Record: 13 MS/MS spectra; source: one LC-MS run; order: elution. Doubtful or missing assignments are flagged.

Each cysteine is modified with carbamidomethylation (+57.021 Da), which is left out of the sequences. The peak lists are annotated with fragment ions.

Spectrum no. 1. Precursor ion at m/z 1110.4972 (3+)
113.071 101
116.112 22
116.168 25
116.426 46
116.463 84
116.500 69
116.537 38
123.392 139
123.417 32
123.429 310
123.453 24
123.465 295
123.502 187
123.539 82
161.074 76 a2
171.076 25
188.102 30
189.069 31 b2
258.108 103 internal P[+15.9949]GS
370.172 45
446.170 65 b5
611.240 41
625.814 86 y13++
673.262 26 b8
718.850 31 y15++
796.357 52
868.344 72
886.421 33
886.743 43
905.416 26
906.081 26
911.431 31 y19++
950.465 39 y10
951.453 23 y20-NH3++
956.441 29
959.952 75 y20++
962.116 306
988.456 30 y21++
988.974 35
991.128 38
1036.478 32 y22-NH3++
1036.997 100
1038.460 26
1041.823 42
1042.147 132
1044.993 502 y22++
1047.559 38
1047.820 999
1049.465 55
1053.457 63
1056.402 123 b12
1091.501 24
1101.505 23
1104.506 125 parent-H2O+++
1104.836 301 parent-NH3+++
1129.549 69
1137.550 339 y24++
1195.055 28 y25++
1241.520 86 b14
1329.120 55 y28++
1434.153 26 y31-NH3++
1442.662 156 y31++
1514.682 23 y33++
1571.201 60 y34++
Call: GMP[+15.9949]GSP[+15.9949]GGPGNDGKP[+15.9949]GPP[+15.9949]GSQGESGRP[+15.9949]GPP[+15.9949]GPSGPR
Match confidence: 0.30
Close rivals: nothing close

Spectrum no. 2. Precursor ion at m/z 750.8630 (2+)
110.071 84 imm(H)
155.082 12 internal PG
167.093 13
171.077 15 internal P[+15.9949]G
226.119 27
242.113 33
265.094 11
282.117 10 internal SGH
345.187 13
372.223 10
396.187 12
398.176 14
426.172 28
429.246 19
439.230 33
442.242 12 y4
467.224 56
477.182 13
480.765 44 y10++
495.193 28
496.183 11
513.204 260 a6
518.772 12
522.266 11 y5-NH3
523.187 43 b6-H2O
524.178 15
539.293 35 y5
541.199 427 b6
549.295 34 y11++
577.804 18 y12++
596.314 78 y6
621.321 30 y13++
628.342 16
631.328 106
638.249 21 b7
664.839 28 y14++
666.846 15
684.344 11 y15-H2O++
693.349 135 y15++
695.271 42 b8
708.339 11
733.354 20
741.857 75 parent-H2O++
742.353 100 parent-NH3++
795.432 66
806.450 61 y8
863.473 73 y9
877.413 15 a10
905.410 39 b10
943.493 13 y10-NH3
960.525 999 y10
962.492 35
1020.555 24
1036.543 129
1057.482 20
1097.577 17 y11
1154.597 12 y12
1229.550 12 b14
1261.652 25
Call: DGSSGHPGPIGPP[+15.9949]GPR
Match confidence: 0.65
Close rivals: DGSSGHPGPIGPPGP[+15.9949]R - 0.10
Same sequence; the site is what is uncertain.

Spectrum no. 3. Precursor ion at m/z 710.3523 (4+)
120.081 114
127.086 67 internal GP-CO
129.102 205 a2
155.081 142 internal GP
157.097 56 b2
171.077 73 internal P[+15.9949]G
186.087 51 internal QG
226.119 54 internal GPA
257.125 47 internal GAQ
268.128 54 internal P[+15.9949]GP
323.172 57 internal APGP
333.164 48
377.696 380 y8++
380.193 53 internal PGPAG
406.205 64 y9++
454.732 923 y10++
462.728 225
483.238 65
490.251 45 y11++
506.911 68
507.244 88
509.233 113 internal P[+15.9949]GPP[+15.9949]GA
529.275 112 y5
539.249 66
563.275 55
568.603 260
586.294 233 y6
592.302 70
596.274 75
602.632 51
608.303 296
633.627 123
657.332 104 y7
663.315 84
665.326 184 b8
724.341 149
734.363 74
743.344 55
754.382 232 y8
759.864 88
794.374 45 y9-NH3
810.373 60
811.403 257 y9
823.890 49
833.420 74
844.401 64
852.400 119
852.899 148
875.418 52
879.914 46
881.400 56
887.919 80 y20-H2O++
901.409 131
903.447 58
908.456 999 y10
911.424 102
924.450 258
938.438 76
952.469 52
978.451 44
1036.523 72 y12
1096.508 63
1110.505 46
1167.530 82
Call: GVP[+15.9949]GPP[+15.9949]GAVGPAGKDGEAGAQGAPGPAGPAGER
Match confidence: 0.35
Close rivals: nothing close

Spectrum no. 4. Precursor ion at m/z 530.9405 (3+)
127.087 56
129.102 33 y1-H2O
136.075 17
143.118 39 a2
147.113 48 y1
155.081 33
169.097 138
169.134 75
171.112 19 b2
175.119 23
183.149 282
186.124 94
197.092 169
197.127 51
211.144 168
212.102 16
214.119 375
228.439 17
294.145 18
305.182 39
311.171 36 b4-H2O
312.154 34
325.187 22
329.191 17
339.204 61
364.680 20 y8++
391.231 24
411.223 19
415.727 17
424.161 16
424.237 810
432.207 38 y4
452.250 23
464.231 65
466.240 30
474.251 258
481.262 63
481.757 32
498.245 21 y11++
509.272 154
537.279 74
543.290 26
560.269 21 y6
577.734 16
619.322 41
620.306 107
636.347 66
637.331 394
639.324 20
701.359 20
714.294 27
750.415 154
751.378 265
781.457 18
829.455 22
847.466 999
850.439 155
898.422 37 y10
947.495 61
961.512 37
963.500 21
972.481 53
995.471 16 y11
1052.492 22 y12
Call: GLTGPIGPP[+15.9949]GPAGAP[+15.9949]GDK
Match confidence: 0.35
Close rivals: nothing close

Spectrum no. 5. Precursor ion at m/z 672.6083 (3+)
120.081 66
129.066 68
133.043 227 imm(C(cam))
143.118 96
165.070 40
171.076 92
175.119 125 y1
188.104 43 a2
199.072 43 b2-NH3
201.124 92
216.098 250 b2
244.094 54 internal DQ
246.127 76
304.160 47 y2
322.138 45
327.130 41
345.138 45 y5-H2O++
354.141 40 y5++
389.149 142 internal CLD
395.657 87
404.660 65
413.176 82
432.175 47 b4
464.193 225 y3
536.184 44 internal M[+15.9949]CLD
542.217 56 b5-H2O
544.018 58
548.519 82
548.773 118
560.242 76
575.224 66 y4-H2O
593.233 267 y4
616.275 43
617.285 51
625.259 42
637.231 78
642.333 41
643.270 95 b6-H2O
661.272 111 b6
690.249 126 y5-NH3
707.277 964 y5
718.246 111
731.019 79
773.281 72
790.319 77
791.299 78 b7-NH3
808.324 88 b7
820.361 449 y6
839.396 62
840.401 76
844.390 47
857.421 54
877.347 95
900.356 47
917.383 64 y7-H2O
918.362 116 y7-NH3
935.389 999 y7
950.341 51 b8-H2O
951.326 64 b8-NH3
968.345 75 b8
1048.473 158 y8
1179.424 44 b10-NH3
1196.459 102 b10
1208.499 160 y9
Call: TNTDQTM[+15.9949]CLDINECER
Match confidence: 0.75
Close rivals: nothing close

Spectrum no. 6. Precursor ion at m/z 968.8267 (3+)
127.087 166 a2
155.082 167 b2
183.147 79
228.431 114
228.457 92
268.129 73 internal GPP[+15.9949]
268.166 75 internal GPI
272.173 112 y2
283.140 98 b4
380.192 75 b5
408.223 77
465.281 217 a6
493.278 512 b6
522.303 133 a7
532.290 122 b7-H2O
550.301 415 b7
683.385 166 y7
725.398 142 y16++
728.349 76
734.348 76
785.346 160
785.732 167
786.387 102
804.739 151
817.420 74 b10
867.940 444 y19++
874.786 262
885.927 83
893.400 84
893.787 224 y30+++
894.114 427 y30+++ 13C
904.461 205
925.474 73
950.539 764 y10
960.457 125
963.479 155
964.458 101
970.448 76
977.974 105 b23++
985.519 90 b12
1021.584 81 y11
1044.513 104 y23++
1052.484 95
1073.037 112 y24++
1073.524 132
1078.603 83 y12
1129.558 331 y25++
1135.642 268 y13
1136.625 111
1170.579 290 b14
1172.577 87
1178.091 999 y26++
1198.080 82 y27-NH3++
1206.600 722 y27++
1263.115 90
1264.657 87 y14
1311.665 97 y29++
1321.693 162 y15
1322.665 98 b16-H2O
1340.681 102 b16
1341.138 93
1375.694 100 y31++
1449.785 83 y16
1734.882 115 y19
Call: GPAGPIGPP[+15.9949]GPAGQP[+15.9949]GDKGEGGAPGLP[+15.9949]GIAGPR
Match confidence: 0.70
Close rivals: nothing close

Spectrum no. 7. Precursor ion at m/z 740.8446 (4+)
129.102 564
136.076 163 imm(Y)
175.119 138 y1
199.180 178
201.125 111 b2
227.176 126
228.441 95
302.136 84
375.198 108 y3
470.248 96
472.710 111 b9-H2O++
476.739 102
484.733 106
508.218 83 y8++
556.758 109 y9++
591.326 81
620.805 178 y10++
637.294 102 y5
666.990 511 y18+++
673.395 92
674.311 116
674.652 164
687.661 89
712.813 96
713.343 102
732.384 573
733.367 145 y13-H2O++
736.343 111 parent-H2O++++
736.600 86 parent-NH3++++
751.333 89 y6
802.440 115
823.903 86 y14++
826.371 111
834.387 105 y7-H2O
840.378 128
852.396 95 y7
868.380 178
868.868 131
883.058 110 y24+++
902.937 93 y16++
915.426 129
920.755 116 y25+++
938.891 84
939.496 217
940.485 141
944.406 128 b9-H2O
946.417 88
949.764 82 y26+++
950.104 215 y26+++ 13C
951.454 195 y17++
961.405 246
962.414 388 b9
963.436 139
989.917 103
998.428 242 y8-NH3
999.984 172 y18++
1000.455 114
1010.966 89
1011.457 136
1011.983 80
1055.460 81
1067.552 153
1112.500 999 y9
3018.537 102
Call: LSLEGDHSTPPSAYGSVKPYTNFDAER, carrying a sodium ion in place of a proton (+21.982 Da) at an undetermined site
Match confidence: 0.90
Close rivals: nothing close

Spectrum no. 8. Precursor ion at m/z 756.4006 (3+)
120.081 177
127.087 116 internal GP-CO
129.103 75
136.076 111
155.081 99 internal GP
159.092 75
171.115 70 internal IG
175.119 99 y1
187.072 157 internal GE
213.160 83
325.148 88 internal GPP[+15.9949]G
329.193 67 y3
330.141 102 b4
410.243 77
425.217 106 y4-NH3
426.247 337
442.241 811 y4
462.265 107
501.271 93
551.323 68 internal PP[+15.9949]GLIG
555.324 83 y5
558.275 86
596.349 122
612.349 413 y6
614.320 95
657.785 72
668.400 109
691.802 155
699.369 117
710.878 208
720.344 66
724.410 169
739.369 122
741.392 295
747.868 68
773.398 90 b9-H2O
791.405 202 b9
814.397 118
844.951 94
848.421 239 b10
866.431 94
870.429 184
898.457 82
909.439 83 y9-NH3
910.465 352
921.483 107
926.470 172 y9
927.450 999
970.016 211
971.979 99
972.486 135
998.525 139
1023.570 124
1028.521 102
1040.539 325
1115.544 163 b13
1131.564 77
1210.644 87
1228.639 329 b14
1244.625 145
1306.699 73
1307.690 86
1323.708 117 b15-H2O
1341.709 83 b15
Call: GSQGPPGPIGPP[+15.9949]GLIGEQGIP[+15.9949]GPR
Match confidence: 0.60
Close rivals: GSQGPPGPIGP[+15.9949]PGLIGEQGIP[+15.9949]GPR - 0.10
Same sequence; the site is what is uncertain.

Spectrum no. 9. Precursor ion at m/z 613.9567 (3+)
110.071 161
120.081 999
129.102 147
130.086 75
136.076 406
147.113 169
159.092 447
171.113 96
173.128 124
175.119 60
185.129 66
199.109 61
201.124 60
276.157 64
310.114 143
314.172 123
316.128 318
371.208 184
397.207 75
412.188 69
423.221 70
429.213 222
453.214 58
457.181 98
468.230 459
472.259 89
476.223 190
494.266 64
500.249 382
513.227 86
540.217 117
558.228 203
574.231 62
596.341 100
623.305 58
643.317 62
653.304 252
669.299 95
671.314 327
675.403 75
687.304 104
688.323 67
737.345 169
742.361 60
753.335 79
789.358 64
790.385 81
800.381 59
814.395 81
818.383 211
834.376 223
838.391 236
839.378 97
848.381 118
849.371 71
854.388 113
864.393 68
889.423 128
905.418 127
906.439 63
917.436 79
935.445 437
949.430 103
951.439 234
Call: none found

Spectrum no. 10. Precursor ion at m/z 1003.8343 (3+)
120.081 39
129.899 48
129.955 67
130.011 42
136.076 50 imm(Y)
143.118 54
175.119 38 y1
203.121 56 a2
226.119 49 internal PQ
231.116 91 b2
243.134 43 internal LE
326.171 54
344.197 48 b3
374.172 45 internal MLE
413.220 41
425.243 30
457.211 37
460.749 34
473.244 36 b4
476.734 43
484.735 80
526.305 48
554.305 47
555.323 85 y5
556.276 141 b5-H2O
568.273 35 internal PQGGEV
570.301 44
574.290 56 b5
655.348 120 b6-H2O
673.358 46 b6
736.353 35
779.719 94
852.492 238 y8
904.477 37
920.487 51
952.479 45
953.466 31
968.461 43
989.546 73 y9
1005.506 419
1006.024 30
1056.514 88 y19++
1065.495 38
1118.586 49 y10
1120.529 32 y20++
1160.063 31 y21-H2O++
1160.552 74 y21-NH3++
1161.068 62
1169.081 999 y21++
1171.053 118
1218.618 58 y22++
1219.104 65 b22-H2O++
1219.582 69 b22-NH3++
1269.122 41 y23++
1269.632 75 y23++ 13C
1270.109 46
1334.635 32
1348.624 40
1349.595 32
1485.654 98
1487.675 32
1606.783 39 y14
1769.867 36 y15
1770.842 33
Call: VMLETVPQGGEVYTCQVEHPSLPSPVR
Match confidence: 0.99
Close rivals: nothing close
Formula: C131H209N35O42S2; Matched intensity: 59%; Bonds covered: 14 of 26

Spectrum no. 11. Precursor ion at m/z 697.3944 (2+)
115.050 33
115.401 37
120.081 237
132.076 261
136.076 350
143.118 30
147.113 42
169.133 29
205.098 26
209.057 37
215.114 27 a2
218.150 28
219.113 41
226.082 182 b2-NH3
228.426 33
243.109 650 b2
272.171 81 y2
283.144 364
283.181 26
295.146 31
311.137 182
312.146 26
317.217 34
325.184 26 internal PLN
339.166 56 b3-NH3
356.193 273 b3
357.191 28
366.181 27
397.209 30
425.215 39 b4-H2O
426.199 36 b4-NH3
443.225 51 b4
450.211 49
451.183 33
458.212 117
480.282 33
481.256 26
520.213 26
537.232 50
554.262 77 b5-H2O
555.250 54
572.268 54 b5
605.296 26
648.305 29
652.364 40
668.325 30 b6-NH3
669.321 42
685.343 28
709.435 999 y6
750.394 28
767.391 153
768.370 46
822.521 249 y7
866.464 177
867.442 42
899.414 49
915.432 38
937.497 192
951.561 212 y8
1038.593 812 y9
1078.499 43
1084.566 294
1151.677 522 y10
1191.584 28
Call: NQLSEIPLNLPR
Match confidence: 0.99
Close rivals: nothing close
Formula: C61H104N18O19; Matched intensity: 55%; Bonds covered: 6 of 11

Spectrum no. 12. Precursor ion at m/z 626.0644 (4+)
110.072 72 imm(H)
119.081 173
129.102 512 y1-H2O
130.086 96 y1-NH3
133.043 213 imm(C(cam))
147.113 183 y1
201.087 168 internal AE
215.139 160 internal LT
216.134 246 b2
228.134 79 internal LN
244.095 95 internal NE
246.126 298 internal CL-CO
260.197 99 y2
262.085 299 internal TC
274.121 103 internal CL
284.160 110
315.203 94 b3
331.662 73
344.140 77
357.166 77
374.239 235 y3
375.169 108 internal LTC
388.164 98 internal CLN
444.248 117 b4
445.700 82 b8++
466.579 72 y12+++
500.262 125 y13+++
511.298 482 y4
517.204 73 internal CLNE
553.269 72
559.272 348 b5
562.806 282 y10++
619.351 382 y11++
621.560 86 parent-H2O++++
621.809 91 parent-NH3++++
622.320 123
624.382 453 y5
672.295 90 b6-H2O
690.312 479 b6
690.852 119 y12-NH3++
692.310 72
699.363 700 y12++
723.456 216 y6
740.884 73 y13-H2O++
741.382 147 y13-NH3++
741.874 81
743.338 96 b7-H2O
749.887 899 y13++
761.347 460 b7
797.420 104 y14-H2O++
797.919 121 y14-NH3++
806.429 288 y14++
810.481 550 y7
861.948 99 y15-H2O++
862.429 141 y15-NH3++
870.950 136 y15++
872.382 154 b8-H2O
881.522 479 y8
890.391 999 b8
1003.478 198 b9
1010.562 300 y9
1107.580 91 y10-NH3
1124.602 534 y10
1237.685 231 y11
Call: SKVEDMAELTCLNEASVLHNLK
Match confidence: 0.99
Close rivals: nothing close
Formula: C105H177N29O37S2; Matched intensity: 94%; Bonds covered: 20 of 21

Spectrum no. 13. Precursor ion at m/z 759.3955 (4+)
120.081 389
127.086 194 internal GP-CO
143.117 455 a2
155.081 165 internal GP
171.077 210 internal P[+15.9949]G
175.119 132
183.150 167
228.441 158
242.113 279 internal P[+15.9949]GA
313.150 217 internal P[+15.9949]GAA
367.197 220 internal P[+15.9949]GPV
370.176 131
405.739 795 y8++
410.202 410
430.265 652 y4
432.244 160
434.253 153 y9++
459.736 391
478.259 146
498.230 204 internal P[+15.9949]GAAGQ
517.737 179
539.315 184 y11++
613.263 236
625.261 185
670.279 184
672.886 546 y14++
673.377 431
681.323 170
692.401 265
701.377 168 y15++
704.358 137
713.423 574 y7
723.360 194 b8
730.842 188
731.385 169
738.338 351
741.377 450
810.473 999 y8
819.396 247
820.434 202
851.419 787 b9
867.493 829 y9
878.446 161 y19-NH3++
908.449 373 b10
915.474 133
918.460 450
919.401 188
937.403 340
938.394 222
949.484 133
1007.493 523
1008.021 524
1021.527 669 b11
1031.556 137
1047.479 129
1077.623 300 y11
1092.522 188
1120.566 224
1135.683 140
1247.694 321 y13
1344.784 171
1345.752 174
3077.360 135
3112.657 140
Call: GIP[+15.9949]GPVGEQGLP[+15.9949]GAAGQDGPP[+15.9949]GPLGPP[+15.9949]GLP[+15.9949]GLK
Match confidence: 0.35
Close rivals: nothing close

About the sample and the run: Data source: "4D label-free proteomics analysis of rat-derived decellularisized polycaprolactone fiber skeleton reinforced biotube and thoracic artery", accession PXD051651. Material from Rattus norvegicus was analysed. Recorded for this sample: material: decellularized polycaprolactone fiber reinforced biotube. The peptides result from digestion with trypsin. Mass spectrometer Orbitrap Fusion, fragmentation HCD.